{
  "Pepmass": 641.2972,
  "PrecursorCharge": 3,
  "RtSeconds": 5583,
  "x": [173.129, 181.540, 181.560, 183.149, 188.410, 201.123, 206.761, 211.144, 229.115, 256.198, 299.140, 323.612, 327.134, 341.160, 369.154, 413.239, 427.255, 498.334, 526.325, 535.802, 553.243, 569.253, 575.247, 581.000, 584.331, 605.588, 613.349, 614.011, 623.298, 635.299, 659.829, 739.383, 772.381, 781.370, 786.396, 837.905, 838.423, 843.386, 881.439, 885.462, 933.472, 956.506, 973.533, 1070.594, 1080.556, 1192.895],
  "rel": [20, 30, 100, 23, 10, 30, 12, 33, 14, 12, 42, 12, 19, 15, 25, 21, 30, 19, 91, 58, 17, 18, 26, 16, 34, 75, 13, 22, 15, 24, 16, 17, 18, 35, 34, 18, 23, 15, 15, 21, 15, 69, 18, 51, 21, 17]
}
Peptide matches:
1. C[Carbamidomethyl]SLDQSFAAYFKEEAR, high, 90%
Chemical formula: C84H124N22O28S; Precursor error: +1.1 ppm; Protein: N-myc-interactor (Nmi, O35309); Location: 296-311; Residues the ladder does not order: D4-Q5, S6-R16
Assignments: prec-H2O+++ = 635.299; y11++ = 659.829; y13++ = 781.370; y14++ = 837.905; y15++ = 881.439

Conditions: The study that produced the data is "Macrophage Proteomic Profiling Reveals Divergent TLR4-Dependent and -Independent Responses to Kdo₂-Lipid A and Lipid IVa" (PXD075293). Source organism: Mus musculus. Experimental condition: strain: immortalized bone-marrow-derived macrophages (iBMDM); material: cells; genotype: wild type; treatment: Pam3CSK4 priming then transfected Kdo2-lipid A (double stimulation); time: 6 h priming then 24 h transfection. Enzyme: trypsin. The fragmentation method was HCD, and the measurements were made on LTQ Orbitrap Elite.